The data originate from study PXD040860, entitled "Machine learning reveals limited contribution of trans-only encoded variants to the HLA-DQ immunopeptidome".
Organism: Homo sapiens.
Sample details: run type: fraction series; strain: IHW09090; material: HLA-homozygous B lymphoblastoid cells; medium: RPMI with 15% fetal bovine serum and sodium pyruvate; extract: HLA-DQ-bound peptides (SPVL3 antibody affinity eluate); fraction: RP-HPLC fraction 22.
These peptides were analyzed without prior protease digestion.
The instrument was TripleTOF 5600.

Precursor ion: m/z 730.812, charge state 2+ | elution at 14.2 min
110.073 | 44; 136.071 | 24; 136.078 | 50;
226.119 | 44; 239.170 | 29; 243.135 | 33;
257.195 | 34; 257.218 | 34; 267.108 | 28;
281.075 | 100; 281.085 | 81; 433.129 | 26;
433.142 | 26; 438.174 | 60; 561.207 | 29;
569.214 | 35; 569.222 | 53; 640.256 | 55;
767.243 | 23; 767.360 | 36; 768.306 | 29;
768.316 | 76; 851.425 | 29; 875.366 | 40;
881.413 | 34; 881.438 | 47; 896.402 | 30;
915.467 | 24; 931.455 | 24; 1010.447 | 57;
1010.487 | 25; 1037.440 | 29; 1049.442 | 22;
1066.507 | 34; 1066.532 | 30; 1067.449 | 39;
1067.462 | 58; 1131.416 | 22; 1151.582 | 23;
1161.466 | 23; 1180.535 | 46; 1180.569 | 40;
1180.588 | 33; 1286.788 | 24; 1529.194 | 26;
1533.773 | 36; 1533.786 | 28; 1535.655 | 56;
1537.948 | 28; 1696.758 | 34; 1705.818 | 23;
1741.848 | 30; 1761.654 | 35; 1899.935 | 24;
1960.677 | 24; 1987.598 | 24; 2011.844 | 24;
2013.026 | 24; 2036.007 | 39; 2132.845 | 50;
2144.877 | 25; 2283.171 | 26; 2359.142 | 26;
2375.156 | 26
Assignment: NADHMAQIEGLM(+15.99)D
Certainty: 0.99
Next best: nothing close
PTMs: oxidation on M12
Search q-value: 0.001
From protein: Hypoxia up-regulated protein 1 (HYOU1, Q9Y4L1)
Residues: 323-335
Annotated peaks:
281.085: y2
438.174: b4
569.214: b5
640.256: b6
768.306: b7
1010.447: b9
1067.462: b10
1180.535: b11
875.366: y8-NH3
1049.442: b10-H2O
110.073: imm. H